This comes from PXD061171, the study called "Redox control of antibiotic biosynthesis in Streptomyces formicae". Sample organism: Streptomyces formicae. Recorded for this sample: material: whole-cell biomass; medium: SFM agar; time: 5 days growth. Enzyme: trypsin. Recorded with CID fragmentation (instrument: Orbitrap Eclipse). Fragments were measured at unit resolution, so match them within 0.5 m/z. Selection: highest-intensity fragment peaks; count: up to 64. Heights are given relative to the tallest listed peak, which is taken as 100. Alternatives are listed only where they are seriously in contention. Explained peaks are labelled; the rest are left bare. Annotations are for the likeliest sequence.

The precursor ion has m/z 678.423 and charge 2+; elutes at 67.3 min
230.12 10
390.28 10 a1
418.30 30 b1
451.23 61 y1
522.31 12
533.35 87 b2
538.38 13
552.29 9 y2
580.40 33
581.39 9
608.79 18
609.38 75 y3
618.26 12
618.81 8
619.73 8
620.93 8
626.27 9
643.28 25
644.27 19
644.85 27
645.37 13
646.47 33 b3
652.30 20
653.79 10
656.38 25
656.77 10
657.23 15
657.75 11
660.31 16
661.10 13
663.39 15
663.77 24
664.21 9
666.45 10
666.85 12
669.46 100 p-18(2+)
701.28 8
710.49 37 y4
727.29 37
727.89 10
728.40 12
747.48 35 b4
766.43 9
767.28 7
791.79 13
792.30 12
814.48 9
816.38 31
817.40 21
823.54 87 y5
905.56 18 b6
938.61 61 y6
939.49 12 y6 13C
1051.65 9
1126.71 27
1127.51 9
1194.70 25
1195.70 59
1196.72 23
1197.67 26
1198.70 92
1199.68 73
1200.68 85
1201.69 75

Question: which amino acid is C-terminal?
Lysine (K)

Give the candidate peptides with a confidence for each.
(+304.21)-LDLTGTK(+304.21) (0.99)

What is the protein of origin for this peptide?
Periplasmic aromatic aldehyde oxidoreductase, iron-sulfur subunit YagT (KY5_0467c, A0A291Q1W6), residues 36 to 42.